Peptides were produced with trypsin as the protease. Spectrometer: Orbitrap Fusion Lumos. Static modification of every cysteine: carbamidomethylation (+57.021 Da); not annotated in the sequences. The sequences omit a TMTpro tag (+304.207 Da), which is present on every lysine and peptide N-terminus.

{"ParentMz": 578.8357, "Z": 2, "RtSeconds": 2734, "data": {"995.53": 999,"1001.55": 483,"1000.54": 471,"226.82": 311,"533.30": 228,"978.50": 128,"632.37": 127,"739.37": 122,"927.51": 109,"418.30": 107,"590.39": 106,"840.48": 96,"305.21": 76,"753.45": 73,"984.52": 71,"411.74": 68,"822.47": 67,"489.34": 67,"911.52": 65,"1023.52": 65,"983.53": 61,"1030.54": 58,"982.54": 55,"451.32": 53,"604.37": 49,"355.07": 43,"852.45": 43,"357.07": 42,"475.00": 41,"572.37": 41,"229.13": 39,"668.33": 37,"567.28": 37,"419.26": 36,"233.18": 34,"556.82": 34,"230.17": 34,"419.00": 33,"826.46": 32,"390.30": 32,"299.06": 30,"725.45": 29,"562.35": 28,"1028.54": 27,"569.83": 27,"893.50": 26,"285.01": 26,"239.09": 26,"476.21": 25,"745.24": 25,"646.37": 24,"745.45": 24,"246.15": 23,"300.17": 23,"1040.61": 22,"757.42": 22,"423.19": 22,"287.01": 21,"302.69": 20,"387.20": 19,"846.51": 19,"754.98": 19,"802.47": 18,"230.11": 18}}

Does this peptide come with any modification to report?
No modifications to list.

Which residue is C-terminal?
R (arginine).

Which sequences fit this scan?
LATYSAAR
Match confidence: 99%

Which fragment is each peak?
229.13 is y2-NH3; 230.11 is int SAA; 246.15 is y2; 300.17 is y3-NH3; 305.21 is intact tag; 387.20 is y4-NH3; 390.30 is a1; 418.30 is b1; 423.19 is int ATYS; 489.34 is b2; 567.28 is y5; 569.83 is precursor-H2O++; 572.37 is b3-H2O; 590.39 is b3; 668.33 is y6; 725.45 is a4; 739.37 is y7; 753.45 is b4; 822.47 is b5-H2O; 840.48 is b5; 893.50 is b6-H2O; 911.52 is b6; 982.54 is b7

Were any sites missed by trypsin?
There are none.

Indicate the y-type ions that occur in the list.
y2, y5, y6 and y7.